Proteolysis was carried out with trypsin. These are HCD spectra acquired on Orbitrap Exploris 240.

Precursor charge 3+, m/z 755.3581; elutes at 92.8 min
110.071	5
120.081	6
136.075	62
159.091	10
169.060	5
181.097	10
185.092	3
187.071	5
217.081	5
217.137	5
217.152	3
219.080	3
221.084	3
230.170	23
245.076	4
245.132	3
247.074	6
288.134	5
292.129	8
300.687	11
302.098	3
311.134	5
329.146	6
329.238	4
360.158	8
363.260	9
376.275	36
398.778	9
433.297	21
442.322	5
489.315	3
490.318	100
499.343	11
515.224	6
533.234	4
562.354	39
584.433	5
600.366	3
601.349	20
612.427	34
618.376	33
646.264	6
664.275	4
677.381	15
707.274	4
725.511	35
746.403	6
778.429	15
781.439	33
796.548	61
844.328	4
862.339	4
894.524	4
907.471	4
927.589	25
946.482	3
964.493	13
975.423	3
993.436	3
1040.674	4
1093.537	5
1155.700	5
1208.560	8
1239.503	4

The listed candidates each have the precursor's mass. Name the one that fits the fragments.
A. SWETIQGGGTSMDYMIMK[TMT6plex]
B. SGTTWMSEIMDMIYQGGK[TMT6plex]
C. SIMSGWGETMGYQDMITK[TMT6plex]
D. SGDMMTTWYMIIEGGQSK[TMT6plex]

Final answer: B, SGTTWMSEIMDMIYQGGK[TMT6plex]. The b and y ions that match come to 1 for A, 11 for B, 1 for C and 1 for D.

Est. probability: 99%
Labelled peaks: {"Y immonium": 136.075, "W immonium": 159.091, "SE internal": 217.081, "IM-28 internal": 217.137, "y2^2+": 217.152, "MS internal": 219.080, "intact tag": 230.170, "IM internal": 245.132, "MD internal": 247.074, "TW internal": 288.134, "YQ internal": 292.129, "b4-18": 329.146, "IMD internal": 360.158, "y1": 376.275, "y2": 433.297, "y3": 490.318, "b5-18": 515.224, "b5": 533.234, "y4-18": 600.366, "y4-17": 601.349, "y4": 618.376, "b6-18": 646.264, "b6": 664.275, "y5": 781.439, "b8-18": 862.339, "y6": 894.524, "b9-18": 975.423, "b9": 993.436, "b11": 1239.503}